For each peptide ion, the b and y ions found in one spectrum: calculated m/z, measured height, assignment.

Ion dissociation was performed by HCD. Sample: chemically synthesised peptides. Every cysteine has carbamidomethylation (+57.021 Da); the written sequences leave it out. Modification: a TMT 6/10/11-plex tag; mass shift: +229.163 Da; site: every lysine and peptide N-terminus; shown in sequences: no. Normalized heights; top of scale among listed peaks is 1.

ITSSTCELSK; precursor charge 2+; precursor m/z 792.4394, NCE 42
[343.254, 0.89](b1) [376.276, 1.00](y1) [444.302, 0.51](b2)
[463.308, 0.72](y2) [531.334, 0.26](b3) [576.392, 0.42](y3)
[618.366, 0.29](b4) [705.434, 0.13](y4) [719.414, 0.15](b5)
[865.465, 0.11](y5) [879.444, 0.17](b6) [966.513, 0.15](y6)
[1008.487, 0.37](b7) [1121.571, 0.10](b8) [1140.577, 0.07](y8)
[1208.603, 0.08](b9) [1241.625, 0.22](y9)

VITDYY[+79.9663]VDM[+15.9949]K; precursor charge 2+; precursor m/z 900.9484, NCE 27
[329.239, 0.80](b1) [376.276, 0.25](y1) [442.323, 0.70](b2)
[523.311, 1.00](y2) [543.370, 0.27](b3) [638.338, 0.12](y3)
[658.397, 0.79](b4) [680.291, 0.02](y8^2) [736.833, 0.03](y9^2)
[737.406, 0.06](y4) [821.461, 0.14](b5) [980.436, 0.07](y5)
[1064.490, 0.07](b6) [1143.500, 0.26](y6) [1163.559, 0.06](b7)
[1258.526, 0.08](y7) [1278.586, 0.53](b8) [1359.574, 0.18](y8)
[1425.621, 0.03](b9) [1472.658, 0.16](y9)

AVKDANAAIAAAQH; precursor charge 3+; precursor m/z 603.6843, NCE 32
[156.077, 1.00](y1) [284.135, 0.07](y2) [301.207, 0.02](b1)
[355.172, 0.08](y3) [379.270, 0.01](b3^2) [400.276, 0.01](b2)
[426.210, 0.05](y4) [436.784, 0.25](b4^2) [472.302, 0.03](b5^2)
[497.247, 0.04](y5) [529.324, 0.10](b6^2) [564.843, 0.21](b7^2)
[600.361, 0.85](b8^2) [610.331, 0.01](y6) [656.903, 0.59](b9^2)
[692.422, 0.68](b10^2) [727.940, 0.52](b11^2) [763.459, 0.29](b12^2)
[827.488, 0.18](b13^2) [1199.715, 0.02](b8)

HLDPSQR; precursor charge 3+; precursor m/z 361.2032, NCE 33
[175.119, 0.15](y1) [184.118, 0.18](b1^2) [240.660, 0.03](b2^2)
[244.135, 0.18](y4^2) [298.174, 0.44](b3^2) [303.178, 0.06](y2)
[367.229, 1.00](b1) [390.210, 0.26](y3) [480.313, 0.07](b2)
[487.262, 0.86](y4) [595.340, 0.12](b3) [602.289, 0.03](y5)

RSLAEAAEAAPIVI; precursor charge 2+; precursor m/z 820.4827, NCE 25
[231.170, 0.11](y2) [441.307, 0.31](y4) [512.344, 0.04](y5)
[529.296, 0.07](b8^2) [564.814, 0.09](b9^2) [600.333, 0.52](b10^2)
[648.859, 0.22](b11^2) [705.401, 0.81](b12^2) [754.935, 1.00](b13^2)
[786.467, 0.03](b5) [928.541, 0.02](b7) [1057.584, 0.03](b8)
[1128.621, 0.04](b9) [1199.658, 0.27](b10) [1409.795, 0.03](b12)

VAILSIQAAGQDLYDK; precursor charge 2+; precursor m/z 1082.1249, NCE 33
[329.239, 0.43](b1) [376.276, 1.00](y1) [400.276, 0.66](b2)
[491.303, 0.21](y2) [513.360, 0.78](b3) [626.444, 0.53](b4)
[654.366, 0.17](y3) [713.476, 0.39](b5) [767.450, 0.29](y4)
[826.560, 0.16](b6) [882.477, 0.10](y5) [954.619, 0.22](b7)
[1010.536, 0.03](y6) [1025.656, 0.16](b8) [1067.557, 0.21](y7)
[1096.693, 0.12](b9) [1138.594, 0.14](y8) [1153.714, 0.03](b10)
[1209.631, 0.14](y9) [1281.773, 0.02](b11) [1337.690, 0.09](y10)
[1396.800, 0.03](b12) [1450.774, 0.03](y11) [1537.806, 0.05](y12)
[1650.890, 0.02](y13)

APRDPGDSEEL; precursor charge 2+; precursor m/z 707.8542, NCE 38
[132.102, 0.06](y1) [261.145, 0.02](y2) [301.207, 0.19](b1)
[412.235, 0.03](b6^2) [469.748, 1.00](b7^2) [513.264, 0.07](b8^2)
[554.361, 0.03](b3) [577.786, 0.23](b9^2) [642.307, 0.28](b10^2)
[669.388, 0.23](b4) [746.320, 0.17](y7) [823.462, 0.01](b6)
[938.489, 0.04](b7) [1114.501, 0.10](y10) [1154.564, 0.03](b9)

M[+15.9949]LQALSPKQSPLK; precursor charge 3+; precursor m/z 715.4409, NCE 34
[293.710, 0.02](y3^2) [376.276, 0.38](y1) [377.206, 0.19](b1)
[489.360, 0.05](y2) [490.290, 0.05](b2) [579.884, 0.03](y6^2)
[586.413, 0.53](y3) [618.348, 0.09](b3) [628.411, 1.00](y7^2)
[671.927, 0.51](y8^2) [673.445, 0.38](y4) [689.385, 0.10](b4)
[728.469, 0.20](y9^2) [736.439, 0.11](b9^2) [763.987, 0.20](y10^2)
[779.955, 0.10](b10^2) [801.503, 0.12](y5) [802.469, 0.11](b5)
[828.016, 0.17](y11^2) [884.558, 0.22](y12^2) [889.501, 0.08](b6)
[1255.814, 0.08](y7) [1342.846, 0.04](y8)

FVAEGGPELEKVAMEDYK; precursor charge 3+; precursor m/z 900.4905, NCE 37
[376.276, 0.77](y1) [377.239, 0.91](b1) [476.307, 0.41](b2)
[539.339, 1.00](y2) [547.344, 0.31](b3) [654.366, 0.17](y3)
[676.387, 0.42](b4) [721.410, 0.17](y8^2) [733.408, 0.17](b5)
[783.409, 0.14](y4) [790.430, 0.16](b6) [808.458, 0.31](b11^2)
[842.473, 0.19](y10^2) [857.993, 0.19](b12^2) [893.511, 0.15](b13^2)
[914.449, 0.18](y5) [985.486, 0.25](y6) [1016.525, 0.19](b8)
[1077.064, 0.15](y15^2) [1081.066, 0.12](b16^2) [1084.555, 0.18](y7)
[1112.582, 0.15](y16^2) [1162.116, 0.22](y17^2)

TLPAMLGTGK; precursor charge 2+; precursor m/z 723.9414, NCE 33
[331.218, 0.55](b1) [376.276, 0.59](y1) [433.297, 0.22](y2)
[444.302, 1.00](b2) [534.345, 0.12](y3) [591.366, 0.39](y4)
[612.392, 0.11](b4) [704.450, 0.23](y5) [743.432, 0.18](b5)
[835.491, 0.11](y6) [856.516, 0.11](b6) [913.538, 0.06](b7)
[1003.581, 0.87](y8) [1116.665, 0.13](y9)

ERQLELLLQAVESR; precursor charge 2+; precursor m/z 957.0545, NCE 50
[175.119, 0.81](y1) [262.151, 1.00](y2) [359.213, 0.51](b1)
[391.194, 0.07](y3) [490.262, 0.04](y4) [515.314, 0.47](b2)
[556.337, 0.40](b7^2) [561.299, 0.09](y5) [612.879, 0.09](b8^2)
[643.372, 0.10](b3) [712.427, 0.04](b10^2) [756.457, 0.09](b4)
[802.442, 0.06](y7) [885.499, 0.90](b5) [915.526, 0.06](y8)
[998.583, 0.44](b6) [1028.610, 0.07](y9) [1111.667, 0.24](b7)
[1157.652, 0.04](y10) [1224.751, 0.09](b8)

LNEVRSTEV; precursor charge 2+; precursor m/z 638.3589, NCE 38
[118.086, 0.08](y1) [343.254, 0.34](b1) [421.258, 0.41](b5^2)
[457.297, 0.22](b2) [464.774, 0.13](b6^2) [515.298, 0.09](b7^2)
[579.819, 0.65](b8^2) [586.340, 1.00](b3) [591.310, 0.24](y5)
[685.408, 0.35](b4) [690.378, 0.69](y6) [819.421, 0.07](y7)
[933.464, 0.42](y8)

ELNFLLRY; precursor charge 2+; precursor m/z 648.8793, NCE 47
[182.081, 0.01](y1) [338.182, 0.04](y2) [359.213, 0.30](b1)
[451.266, 0.03](y3) [472.297, 0.25](b2) [558.342, 0.12](b7^2)
[564.350, 0.02](y4) [586.340, 1.00](b3) [711.419, 0.02](y5)
[733.408, 0.41](b4) [825.462, 0.02](y6) [846.492, 0.09](b5)
[938.546, 0.06](y7)